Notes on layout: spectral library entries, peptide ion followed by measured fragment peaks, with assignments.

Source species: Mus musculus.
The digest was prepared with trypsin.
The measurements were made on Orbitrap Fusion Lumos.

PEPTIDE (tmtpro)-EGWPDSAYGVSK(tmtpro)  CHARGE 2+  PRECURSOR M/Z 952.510
101.0716 = 100
110.0722 = 103
117.1986 = 81
173.1510 = 102
213.0867 = 109 (internal-PD)
221.7027 = 99
230.1715 = 729
233.1812 = 128
239.3214 = 87
300.1208 = 123 (internal-PDS)
305.2154 = 417 (cleaved tag)
323.2269 = 143
388.2926 = 89
406.2661 = 242 (a1)
434.2588 = 523 (b1)
451.3202 = 656 (y1)
491.2800 = 725 (b2)
538.3549 = 608 (y2)
539.3510 = 113
548.3812 = 130
637.4224 = 193 (y3)
649.3652 = 1000 (a3)
662.3157 = 131
677.3608 = 892 (b3)
694.4428 = 361 (y4)
857.5147 = 193 (y5)
858.5112 = 234
889.4492 = 251 (b5)
976.4664 = 117 (b6)
977.4780 = 124 (b6 M+1)
1016.5815 = 194
1020.5332 = 103
1047.5275 = 113 (b7)
1073.5280 = 127
1227.6724 = 239 (y9)
1228.6603 = 318
1268.6205 = 162
1749.8975 = 179
Reliability: very strong, 99%

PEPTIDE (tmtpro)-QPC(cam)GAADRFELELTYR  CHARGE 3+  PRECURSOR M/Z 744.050
110.0716 = 146
112.0878 = 95 (imm. R-NH3)
115.0869 = 129
120.0816 = 90 (imm. F)
136.0764 = 243 (imm. Y)
158.0933 = 129 (y1-NH3)
175.1199 = 573 (y1)
230.1707 = 150
237.1259 = 91
258.0919 = 85
260.1436 = 115
261.1313 = 94
272.1742 = 80
278.1551 = 70
288.1360 = 181
305.2146 = 128 (cleaved tag)
315.1154 = 70 (internal-PC(cam)G)
321.1581 = 95 (y2-NH3)
323.2260 = 134
338.1844 = 83 (y2)
386.1508 = 72 (internal-PC(cam)GA)
405.2815 = 139 (a1)
420.2469 = 92
428.2646 = 146
433.2752 = 554 (b1)
439.2346 = 70 (y3)
552.3169 = 254 (y4)
572.2161 = 84 (internal-PC(cam)GAAD)
613.8335 = 201 (y9^2)
681.3600 = 117 (y5)
718.8513 = 105 (b10^2)
794.4454 = 196 (y6)
839.9186 = 109 (b12^2)
840.4218 = 135 (b12^2 M+1)
889.4819 = 143
890.9274 = 76 (y15-NH3^2)
899.4436 = 203 (y15^2)
899.9398 = 297 (y15^2 M+1)
923.4909 = 116 (y7)
1001.4926 = 64
1002.5743 = 112
1004.4604 = 70
1005.4509 = 67
1029.4973 = 165
1035.0009 = 78
1035.5070 = 195
1037.5271 = 212
1038.0160 = 646
1038.5128 = 1000
1039.4949 = 148
1052.0134 = 81
1070.5568 = 212 (y8)
1101.6454 = 94
1165.6149 = 155
1200.7108 = 84
1209.6318 = 84 (y9-NH3)
1246.5696 = 106
1326.6879 = 70
1331.6864 = 90
1332.7115 = 146
1523.7510 = 80 (y13-NH3)
1524.7473 = 84 (y13-NH3 M+1)
1780.8678 = 65
1781.8414 = 114
Reliability: very strong, 99%

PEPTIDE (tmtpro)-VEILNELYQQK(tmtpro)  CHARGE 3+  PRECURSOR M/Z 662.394
101.0710 = 97 (imm. Q)
102.0553 = 180 (imm. E)
110.0718 = 260
120.0814 = 377
136.0761 = 866 (imm. Y)
159.0914 = 118
161.3044 = 94
186.3722 = 103
192.6869 = 105
226.0814 = 121 (internal-NE-H2O)
228.1343 = 144 (internal-LN)
230.1716 = 167
244.0941 = 179 (internal-NE)
305.2158 = 312 (cleaved tag)
404.2860 = 243 (b1)
423.1995 = 97
451.3231 = 880 (y1)
533.3287 = 541 (b2)
579.3820 = 316 (y2)
646.4123 = 1000 (b3)
647.4235 = 135
652.4084 = 151
690.4153 = 156 (y3-NH3)
707.4433 = 145 (y3)
759.4974 = 705 (b4)
865.6028 = 132
868.4586 = 111
873.5391 = 244 (b5)
1002.5851 = 403 (b6)
Reliability: very strong, 99%

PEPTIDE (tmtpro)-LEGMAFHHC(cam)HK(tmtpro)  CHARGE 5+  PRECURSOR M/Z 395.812
102.0554 = 460 (imm. E)
104.0534 = 215 (imm. M)
110.0718 = 625 (imm. H)
113.0714 = 439
113.0810 = 27
120.0811 = 177 (imm. F)
141.0665 = 51
155.0938 = 57
161.0753 = 153 (internal-GM-CO)
166.0617 = 27
169.0620 = 55 (internal-EG-H2O)
173.1507 = 58
175.1203 = 41
187.0725 = 37 (internal-EG)
189.0700 = 113 (internal-GM)
191.1187 = 54
195.6572 = 54
247.1311 = 35 (internal-HH-CO)
248.1950 = 41
253.0775 = 25
258.0999 = 39
260.1082 = 27 (internal-GMA)
270.1044 = 45 (internal-HC(cam)-CO)
272.6143 = 27
275.1265 = 96 (internal-HH)
285.1375 = 44 (internal-FH)
294.6956 = 96 (y2^2)
298.0974 = 139 (internal-HC(cam))
300.1024 = 134
303.1917 = 25
304.2205 = 30
305.2158 = 1000 (cleaved tag)
312.1799 = 42
323.2267 = 45
326.1382 = 68
338.1638 = 44
341.5145 = 79 (y5^3)
345.7353 = 58
356.1736 = 56 (internal-AFH)
359.7312 = 32
371.1371 = 27
374.7119 = 74 (y3^2)
388.2889 = 87
390.3053 = 214 (a1)
390.8733 = 37
404.1815 = 23
414.2176 = 58 (y7^3)
418.3008 = 580 (b1)
433.2664 = 26
443.2414 = 228 (y4^2)
451.3220 = 306 (y1)
493.2365 = 26 (internal-AFHH)
511.7713 = 145 (y5^2)
585.3040 = 74 (y6^2)
588.3806 = 201 (y2)
593.2952 = 41
620.8195 = 103 (y7^2)
730.3602 = 44
748.4167 = 146 (y3)
866.4142 = 29
867.4239 = 34
885.4723 = 37 (y4)
1085.5219 = 26
1086.5184 = 28
Reliability: very strong, 99%

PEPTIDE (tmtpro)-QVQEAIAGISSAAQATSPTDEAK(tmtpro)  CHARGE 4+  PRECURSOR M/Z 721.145
101.0716 = 214 (imm. Q)
102.0556 = 130 (imm. E)
136.0760 = 115
143.0827 = 78 (internal-AA)
171.1138 = 88 (internal-GI)
175.1207 = 149
200.1046 = 213 (internal-AQ)
217.0827 = 75 (internal-TD)
228.0988 = 101
230.1727 = 169
241.0856 = 94
247.6234 = 73
266.6776 = 105
275.1902 = 108
285.6718 = 85
305.2178 = 128 (cleaved tag)
330.7031 = 440
345.2055 = 91
387.7167 = 182
388.2892 = 108
395.2281 = 662
423.2380 = 241
430.7440 = 491
433.2741 = 540 (b1)
451.3224 = 672 (y1)
458.7547 = 315
473.7632 = 120 (y6-H2O^2)
482.7708 = 205 (y6^2)
487.2890 = 267
487.7829 = 108
522.3602 = 613 (y2)
522.8051 = 106
532.3425 = 621 (b2)
551.3220 = 178
633.3882 = 117 (y3-H2O)
651.4040 = 221 (y3)
660.4017 = 380 (b3)
741.4016 = 144
742.4144 = 226
766.4304 = 264 (y4)
789.4451 = 545 (b4)
860.4833 = 1000 (b5)
867.4834 = 205 (y5)
877.4678 = 79
964.5298 = 386 (y6)
973.5732 = 204 (b6)
974.5633 = 102
997.5637 = 96
1044.5896 = 125 (b7)
1051.5679 = 154 (y7)
1101.6315 = 239 (b8)
1285.7463 = 178
1286.7249 = 215
Reliability: very strong, 99%